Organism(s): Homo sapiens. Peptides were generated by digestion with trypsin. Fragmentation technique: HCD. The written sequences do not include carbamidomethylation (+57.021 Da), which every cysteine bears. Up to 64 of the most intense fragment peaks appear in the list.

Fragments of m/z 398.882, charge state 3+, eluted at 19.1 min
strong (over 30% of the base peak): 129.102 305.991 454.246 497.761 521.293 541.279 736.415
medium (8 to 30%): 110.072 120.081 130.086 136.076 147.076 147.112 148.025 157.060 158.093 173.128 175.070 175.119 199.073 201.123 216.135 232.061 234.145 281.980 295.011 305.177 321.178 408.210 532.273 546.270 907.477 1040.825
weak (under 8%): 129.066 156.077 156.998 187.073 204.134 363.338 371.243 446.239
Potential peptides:
* LSSGNSKLSSSK	0.99
Modified residues: none
Elemental formula: C48H87N15O20
Share of listed intensity explained: 67%
Protein: C-C motif chemokine 25 (CCL25, O15444)
Protein's organism: Homo sapiens
Precursor neutral mass: 1193.624 Da
Fragment matches:
| m/z | ion |
|---|---|
| 541.279 | y11(2+) |
| 129.102 | y1-H2O |
| 497.761 | y10(2+) |
| 736.415 | y7 |
| 521.293 | y5 |
| 454.246 | y9(2+) |
| 147.112 | y1 |
| 173.128 | a2 |
| 147.076 | internal-SS-CO |
| 321.178 | y3 |
| 234.145 | y2 |
| 408.210 | y4 |
| 532.273 | y11-H2O(2+) |
| 907.477 | y9 |
| 216.135 | y2-H2O |
| 130.086 | y1-NH3 |
| 157.060 | internal-SS-H2O |
| 175.070 | internal-SS |
| 201.123 | b2 |